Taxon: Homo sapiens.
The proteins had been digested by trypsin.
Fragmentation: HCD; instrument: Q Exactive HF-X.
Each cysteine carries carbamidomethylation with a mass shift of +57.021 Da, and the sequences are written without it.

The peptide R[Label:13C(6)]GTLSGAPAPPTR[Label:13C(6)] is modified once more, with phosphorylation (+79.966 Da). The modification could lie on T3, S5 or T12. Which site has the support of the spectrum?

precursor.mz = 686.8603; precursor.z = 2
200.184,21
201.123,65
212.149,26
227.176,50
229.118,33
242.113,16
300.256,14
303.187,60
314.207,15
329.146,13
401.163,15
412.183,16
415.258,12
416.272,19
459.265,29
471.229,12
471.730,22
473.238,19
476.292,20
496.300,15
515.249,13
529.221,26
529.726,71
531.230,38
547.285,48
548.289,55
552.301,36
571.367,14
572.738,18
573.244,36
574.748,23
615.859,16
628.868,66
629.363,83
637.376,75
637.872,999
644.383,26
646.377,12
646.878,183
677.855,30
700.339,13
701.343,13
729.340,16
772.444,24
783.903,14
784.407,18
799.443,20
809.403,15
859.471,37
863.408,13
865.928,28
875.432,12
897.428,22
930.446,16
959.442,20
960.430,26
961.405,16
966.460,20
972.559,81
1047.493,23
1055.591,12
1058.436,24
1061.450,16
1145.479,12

T3 is the modified position, so the peptide reads R[Label:13C(6)]GT[Phospho]LSGAPAPPTR[Label:13C(6)]. b3 at 401.163, y9 at 859.471 and y10 at 972.559: consistent with T3, not with S5. The signal assigned to y6 at 644.383, y9 at 859.471 and y10 at 972.559 is compatible with T3 and not with T12.

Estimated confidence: near certain, 99%
Peaks accounted for: 201.12 is int(LS), 303.19 is b3-H3PO4, 401.16 is b3, 416.27 is b4-H3PO4, 459.27 is y4-NH3, 476.29 is y4, 637.87 is p-H3PO4++, 644.38 is y6, 677.86 is p-H2O++, 701.34 is a7, 729.34 is b7, 772.44 is y8, 859.47 is y9, 897.43 is b9, 972.56 is y10, 1055.59 is y11-H3PO4